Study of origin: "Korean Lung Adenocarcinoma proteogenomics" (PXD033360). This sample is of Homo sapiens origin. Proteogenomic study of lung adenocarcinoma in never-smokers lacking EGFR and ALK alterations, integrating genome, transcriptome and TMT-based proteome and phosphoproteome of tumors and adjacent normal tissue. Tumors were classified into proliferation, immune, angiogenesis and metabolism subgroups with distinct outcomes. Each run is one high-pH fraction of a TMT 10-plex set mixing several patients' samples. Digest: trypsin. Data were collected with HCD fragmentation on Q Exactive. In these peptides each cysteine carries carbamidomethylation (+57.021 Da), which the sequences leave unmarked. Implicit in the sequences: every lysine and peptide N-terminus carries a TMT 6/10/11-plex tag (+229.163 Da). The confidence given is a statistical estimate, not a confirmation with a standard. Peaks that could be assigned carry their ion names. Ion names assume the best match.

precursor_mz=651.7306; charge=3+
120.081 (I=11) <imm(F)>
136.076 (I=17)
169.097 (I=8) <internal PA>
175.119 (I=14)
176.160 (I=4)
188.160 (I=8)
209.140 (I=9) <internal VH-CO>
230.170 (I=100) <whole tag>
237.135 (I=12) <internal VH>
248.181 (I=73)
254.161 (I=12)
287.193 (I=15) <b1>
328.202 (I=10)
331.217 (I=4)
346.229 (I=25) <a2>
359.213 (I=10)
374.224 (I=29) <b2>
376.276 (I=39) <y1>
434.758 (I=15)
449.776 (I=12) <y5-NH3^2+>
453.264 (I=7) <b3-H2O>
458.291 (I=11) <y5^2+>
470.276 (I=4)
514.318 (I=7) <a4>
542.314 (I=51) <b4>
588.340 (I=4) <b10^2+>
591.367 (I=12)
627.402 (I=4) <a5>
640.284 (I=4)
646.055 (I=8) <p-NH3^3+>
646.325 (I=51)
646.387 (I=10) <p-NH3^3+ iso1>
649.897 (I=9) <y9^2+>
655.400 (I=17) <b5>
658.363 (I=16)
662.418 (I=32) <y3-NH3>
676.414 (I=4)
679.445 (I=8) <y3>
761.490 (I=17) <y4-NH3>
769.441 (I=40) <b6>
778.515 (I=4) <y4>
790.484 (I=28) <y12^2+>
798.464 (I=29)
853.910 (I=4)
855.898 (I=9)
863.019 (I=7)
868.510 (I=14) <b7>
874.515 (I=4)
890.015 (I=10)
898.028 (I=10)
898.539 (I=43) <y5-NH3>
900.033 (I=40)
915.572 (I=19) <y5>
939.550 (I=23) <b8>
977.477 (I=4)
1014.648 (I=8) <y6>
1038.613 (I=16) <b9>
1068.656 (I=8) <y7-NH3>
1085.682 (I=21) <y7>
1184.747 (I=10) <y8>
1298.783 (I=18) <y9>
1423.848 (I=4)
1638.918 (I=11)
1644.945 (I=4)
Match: GSPAINVAVHVFRK
Probability: 0.99
Elemental formula: C84[13C]8H151N23[15N]2O21
Monoisotopic mass: 1952.1725 Da
Error: -1.3 ppm
Source protein: Transthyretin (TTR, P02766)
Residues: 42-55
Species: Homo sapiens
Order taken from the database: P3-A4, F12-R13